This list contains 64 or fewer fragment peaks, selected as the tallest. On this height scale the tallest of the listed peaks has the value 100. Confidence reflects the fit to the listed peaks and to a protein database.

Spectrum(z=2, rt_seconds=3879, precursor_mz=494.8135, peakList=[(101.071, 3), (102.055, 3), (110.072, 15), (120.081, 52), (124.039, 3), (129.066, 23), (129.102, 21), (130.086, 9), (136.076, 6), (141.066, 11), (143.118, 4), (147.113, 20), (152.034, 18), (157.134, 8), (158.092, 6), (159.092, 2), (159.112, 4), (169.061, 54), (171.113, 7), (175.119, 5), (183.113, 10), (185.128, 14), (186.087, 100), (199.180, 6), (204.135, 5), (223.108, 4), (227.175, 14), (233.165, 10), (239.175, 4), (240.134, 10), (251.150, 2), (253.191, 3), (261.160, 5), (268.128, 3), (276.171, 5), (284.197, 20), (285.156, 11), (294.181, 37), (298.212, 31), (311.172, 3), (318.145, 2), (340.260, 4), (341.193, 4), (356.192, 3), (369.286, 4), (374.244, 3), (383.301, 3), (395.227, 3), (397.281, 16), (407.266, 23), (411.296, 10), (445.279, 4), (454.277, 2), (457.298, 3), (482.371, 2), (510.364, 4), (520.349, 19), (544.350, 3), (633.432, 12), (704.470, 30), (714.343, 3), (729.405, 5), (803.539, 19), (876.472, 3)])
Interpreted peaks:
- y1 +K, 147.113
- y2 +F, 294.181
- y3 +L, 407.266
- y4 +L, 520.349
- y5 +I, 633.432
- y6 +A, 704.470
- y7 +V, 803.539
- b2 +GQ, 186.087
- b3 +V, 285.156
- b4 +A, 356.192
- y1-18, 129.102
- y1-17, 130.086
- y2-18, 276.171
- b2-17, 169.061
- b3-17, 268.128
- a2, 158.092
- VA-28 internal, 143.118
- AI-28 internal, 157.134
- VA internal, 171.113
- AI internal, 185.128
- IL-28 internal, 199.180
- IL internal, 227.175
- LF-28 internal, 233.165
- LF internal, 261.160
- VAI internal, 284.197
- AIL internal, 298.212
- ILL internal, 340.260
- LLF internal, 374.244
- VAIL internal, 397.281
- AILL internal, 411.296
- imm Q, 101.071
- imm F, 120.081
Best hit: GQVAILLFK - 99%
Modifications: none
Theoretical neutral mass: 987.6117 Da
Precursor error: +0.8 ppm
Share of listed intensity explained: 77%
Bonds covered: 7 of 8
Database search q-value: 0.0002
Measured neutral mass: 987.612 Da
Specificity: one end was not made by the enzyme

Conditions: Sample from Drosophila melanogaster. Proteins were proteolysed with trypsin. Data were collected with HCD fragmentation on Q Exactive.